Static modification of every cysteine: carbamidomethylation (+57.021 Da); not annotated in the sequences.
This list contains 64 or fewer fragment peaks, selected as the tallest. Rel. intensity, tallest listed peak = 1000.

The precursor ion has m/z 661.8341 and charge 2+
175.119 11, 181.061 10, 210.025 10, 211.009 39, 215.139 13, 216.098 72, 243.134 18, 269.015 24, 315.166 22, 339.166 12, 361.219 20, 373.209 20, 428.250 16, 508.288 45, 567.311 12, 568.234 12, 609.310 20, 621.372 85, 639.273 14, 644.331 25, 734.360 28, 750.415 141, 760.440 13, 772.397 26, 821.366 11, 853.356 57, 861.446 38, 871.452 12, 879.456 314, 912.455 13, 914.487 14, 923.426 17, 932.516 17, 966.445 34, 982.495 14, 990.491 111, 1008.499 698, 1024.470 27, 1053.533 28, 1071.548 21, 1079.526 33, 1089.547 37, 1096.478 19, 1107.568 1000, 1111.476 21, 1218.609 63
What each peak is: 175.12 y(1); 361.22 y(3); 508.29 y(4); 621.37 y(5); 750.42 y(6); 879.46 y(7); 1008.50 y(8); 1107.57 y(9); 216.10 b(2); 315.17 b(3); 861.45 y(7)-H2O; 990.49 y(8)-H2O; 1218.61 y(10)-NH3; 609.31 y(10)-H2O++; 215.14 EL-CO internal; 243.13 EL internal
Ranked matches:
#1 SQVEEELFSVR [secure]
Elemental formula: C57H91N15O21 | Theoretical neutral mass: 1321.6514 Da | Precursor error: +1.7 ppm | Backbone bonds with an ion: 8 of 10 | Protein: Plectin (PLEC, Q15149) | Protein's organism: Homo sapiens | Residues the ladder does not order: S1-Q2, S9-V10

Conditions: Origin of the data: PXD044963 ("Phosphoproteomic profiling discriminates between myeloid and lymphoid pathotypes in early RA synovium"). The sample is from Homo sapiens. Digested with trypsin. Instrument: Q Exactive.